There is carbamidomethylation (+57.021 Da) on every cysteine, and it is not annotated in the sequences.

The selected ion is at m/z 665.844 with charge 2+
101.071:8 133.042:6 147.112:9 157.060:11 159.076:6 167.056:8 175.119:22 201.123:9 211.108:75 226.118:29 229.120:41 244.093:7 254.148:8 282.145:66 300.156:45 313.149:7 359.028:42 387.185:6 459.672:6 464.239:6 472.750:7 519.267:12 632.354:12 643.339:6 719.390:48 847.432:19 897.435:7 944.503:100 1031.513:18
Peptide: [Formyl]-VTASPQSLCALR
Confidence in the match: 0.90
Cleavages seen: 8 of 11 | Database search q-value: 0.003 | From protein: Alpha-2-macroglobulin (A2M, Q7SIH1) | Residues: 587-598 | Protein's organism: Bos taurus | Observed mass: 1329.673 Da | Residues the ladder does not order: V1-T2, C9-L11
Matched peaks:
immonium Q: 101.07
immonium C(cam): 133.04
internal AS: 159.08
y1: 175.12
a2: 201.12
b2-H2O: 211.11
internal PQ: 226.12
b2: 229.12
b3-H2O: 282.15
b3: 300.16
internal SPQ: 313.15
b4: 387.19
y8-NH3^2: 464.24
y8^2: 472.75
y4: 519.27
y5: 632.35
y6: 719.39
y7: 847.43
y8: 944.50
y9: 1031.51

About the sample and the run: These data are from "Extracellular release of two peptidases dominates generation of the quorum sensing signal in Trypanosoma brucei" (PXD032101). This one is from Trypanosoma brucei. Sample details: material: culture supernatant (released proteins); medium: Creek's Minimal Medium without serum; time: stumpy form; extract: acetone-precipitated protein, in-gel trypsin digest. Digestion protease: trypsin. Instrument of acquisition: Q Exactive.